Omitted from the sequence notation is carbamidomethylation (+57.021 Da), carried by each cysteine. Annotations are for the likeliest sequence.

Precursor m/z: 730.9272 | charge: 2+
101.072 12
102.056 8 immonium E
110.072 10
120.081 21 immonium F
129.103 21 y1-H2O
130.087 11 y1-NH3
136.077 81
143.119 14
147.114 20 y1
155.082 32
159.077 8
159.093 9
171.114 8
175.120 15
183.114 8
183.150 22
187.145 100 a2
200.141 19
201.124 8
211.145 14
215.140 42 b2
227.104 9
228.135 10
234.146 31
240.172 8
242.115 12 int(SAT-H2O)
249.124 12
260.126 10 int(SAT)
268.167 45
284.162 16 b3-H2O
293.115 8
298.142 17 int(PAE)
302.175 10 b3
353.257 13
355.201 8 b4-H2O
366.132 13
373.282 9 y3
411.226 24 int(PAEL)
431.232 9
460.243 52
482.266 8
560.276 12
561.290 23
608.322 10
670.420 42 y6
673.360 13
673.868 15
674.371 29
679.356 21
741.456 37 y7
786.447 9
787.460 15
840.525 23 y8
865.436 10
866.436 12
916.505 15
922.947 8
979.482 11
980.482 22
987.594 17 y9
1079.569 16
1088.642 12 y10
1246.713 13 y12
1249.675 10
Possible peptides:
* TLSATFVAPAELIK - firm
Formula: C68H113N15O20 | Monoisotopic mass: 1459.8286 Da | Mass error: +7.7 ppm | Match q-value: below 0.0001 | Source protein: Mitochondrial thiamine pyrophosphate carrier 1 (MTM1, A0A1D8PDJ9) | Position in protein: 154-167 | Organism: Candida albicans | Measured neutral mass: 1459.840 Da | Order not shown by the fragments: T1-L2, P9-E11
Apparently also in the isolation window: LPGLYEIITPESK [z=2] - 211.145 b2, 234.146 y2, 268.167 b3, 460.243 y4, 561.290 y5, 673.360 b6, 786.447 b7, 787.460 y7, 916.505 y8, 1079.569 y9, 1249.675 y11

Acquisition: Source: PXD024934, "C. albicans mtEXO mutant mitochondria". Sample species: Candida albicans. Experimental condition: material: isolated mitochondria; extract: FASP trypsin digest. The enzyme used for digestion was trypsin. Instrument used: LTQ Orbitrap Elite. Fragmentation used: HCD.